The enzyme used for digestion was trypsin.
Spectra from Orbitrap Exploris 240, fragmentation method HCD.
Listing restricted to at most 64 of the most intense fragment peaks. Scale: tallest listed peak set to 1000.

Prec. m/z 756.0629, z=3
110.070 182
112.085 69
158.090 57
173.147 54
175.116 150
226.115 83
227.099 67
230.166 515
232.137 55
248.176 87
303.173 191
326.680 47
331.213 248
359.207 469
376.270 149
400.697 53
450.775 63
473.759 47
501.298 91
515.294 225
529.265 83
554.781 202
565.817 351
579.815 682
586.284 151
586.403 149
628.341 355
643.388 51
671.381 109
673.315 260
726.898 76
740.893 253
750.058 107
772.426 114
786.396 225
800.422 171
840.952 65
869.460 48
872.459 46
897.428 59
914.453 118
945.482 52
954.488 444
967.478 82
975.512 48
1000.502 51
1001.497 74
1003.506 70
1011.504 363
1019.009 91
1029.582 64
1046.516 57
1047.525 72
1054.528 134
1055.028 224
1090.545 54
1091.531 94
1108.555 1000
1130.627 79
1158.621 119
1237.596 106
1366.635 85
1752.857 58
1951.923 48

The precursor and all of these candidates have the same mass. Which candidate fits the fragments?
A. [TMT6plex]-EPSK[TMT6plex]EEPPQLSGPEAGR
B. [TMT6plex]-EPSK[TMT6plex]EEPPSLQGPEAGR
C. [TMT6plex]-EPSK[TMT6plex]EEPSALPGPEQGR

Select A ([TMT6plex]-EPSK[TMT6plex]EEPPQLSGPEAGR). Count the b and y ions that match: 24 for A, 21 for B and 17 for C.

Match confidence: confident, 99%
Peaks accounted for: y1 (175.116) | y2 (232.137) | y3 (303.173) | y5 (529.265) | y6 (586.284) | y7 (673.315) | y8 (786.396) | y9 (914.453) | y10 (1011.504) | y11 (1108.555) | y11^2+ (554.781) | y12 (1237.596) | y13 (1366.635) | y16^2+ (954.488) | b1 (359.207) | b4^2+ (450.775) | b5 (1029.582) | b5^2+ (515.294) | b6 (1158.621) | b6^2+ (579.815) | b7^2+ (628.341) | b9^2+ (740.893) | b11^2+ (840.952) | b12^2+ (869.460) | y1-NH3 (158.090) | y9-NH3 (897.428) | y11-H2O (1090.545) | y11-NH3 (1091.531) | y16-H2O^2+ (945.482) | a1 (331.213) | a6 (1130.627) | prec-H2O^3+ (750.058) | int(PQ) (226.115) | int(EP) (227.099) | int(PSK[TMT6plex]E) (671.381) | int(PSK[TMT6plex]EE) (800.422) | R-NH3 immonium (112.085) | cleaved tag (230.166)